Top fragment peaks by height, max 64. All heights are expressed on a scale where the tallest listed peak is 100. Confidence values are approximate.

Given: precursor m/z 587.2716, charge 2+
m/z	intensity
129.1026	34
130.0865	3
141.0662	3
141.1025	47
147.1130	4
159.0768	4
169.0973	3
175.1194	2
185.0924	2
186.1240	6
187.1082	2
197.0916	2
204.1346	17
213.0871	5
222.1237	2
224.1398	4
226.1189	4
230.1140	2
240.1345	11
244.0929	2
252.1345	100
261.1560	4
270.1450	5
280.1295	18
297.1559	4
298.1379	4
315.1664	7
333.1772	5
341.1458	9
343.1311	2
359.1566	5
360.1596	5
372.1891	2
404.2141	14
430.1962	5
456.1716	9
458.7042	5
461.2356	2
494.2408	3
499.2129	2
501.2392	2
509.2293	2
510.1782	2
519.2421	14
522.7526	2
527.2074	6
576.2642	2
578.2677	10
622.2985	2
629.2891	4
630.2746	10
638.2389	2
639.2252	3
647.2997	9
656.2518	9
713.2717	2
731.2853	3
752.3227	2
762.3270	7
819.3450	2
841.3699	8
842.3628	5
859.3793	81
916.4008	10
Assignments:
y8: 859.3793
y1-H2O: 129.1026
y2: 204.1346
y5: 519.2421
y4: 404.2141
y6-NH3: 630.2746
p-H2O²⁺: 578.2677
y6: 647.2997
internal-PDQDAE: 656.2518
internal-PDQ: 341.1458
internal-PDQD: 456.1716
b7: 841.3699
y7: 762.3270
b2: 315.1664
internal-PDQDA: 527.2074
y2-H2O: 186.1240
y3: 333.1772
y8²⁺: 430.1962
b2-NH3: 298.1379
a1: 159.0768
b2-H2O: 297.1559
y1: 147.1130
y6-H2O: 629.2891
y1-NH3: 130.0865
y9²⁺: 494.2408
y2-NH3: 187.1082
b6-H2O: 752.3227
Candidates: {"(+57.02)-EKPDQDAEGK": 0.65}
Measured neutral mass: 1172.529 Da

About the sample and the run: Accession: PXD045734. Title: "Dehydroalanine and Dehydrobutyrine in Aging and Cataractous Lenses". The sample under study is from Homo sapiens. Recorded for this sample: material: lens fiber cells; extract: urea-insoluble fraction. The proteins were cleaved with trypsin. The peptide ions were fragmented by HCD; the mass spectrometer was Q Exactive.